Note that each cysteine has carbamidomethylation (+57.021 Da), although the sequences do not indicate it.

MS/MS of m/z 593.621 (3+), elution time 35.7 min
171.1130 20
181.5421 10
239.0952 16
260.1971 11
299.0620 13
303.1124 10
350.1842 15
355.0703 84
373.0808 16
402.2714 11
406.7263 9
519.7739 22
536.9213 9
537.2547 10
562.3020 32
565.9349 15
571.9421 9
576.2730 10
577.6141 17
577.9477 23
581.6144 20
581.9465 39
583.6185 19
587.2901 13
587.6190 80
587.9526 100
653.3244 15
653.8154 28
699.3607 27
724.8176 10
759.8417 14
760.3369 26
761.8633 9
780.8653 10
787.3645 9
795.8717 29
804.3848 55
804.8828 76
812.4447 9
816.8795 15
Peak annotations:
- 587.9526: precursor-H2O+++ M+1
- 587.6190: precursor-H2O+++
- 804.8828: y_14++
- 562.3020: y_5+
- 795.8717: y_14-H2O++
- 653.8154: y_11++
- 699.3607: y_6+
- 760.3369: b_14++
- 171.1130: b_2+
- 350.1842: y_6++
- 816.8795: b_15++
- 260.1971: y_2+
- 402.2714: y_4+
- 724.8176: b_13++
- 537.2547: y_14+++ M+1
- 303.1124: int(CAA)
- 812.4447: y_7+
- 406.7263: y_7++
- 536.9213: y_14+++
Likeliest peptide: GISSQPFPELHCAALK with an aluminium ion in place of three protons (+23.958 Da); the site is not settled (90%)
Protein: 26S proteasome non-ATPase regulatory subunit 5 (PSMD5, Q16401); Residues: 401-416; Taxon: Homo sapiens; Neutral mass: 1777.841 Da

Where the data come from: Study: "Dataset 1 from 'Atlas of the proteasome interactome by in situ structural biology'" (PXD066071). Sample source (organism): Homo sapiens. In situ photo-crosslinking (SDA, UV) of HCT116 cells with a tagged proteasome subunit, followed by pull-down and crosslinking mass spectrometry to map proteasome interactions. These runs are size-exclusion fractions of enriched crosslinked peptides from the 26S proteasome, measured with a BoxCar method. Sample conditions: treatment: in situ SDA crosslinking with UV; fraction: SEC fraction 8. Protease: trypsin. These spectra were measured on Orbitrap Eclipse.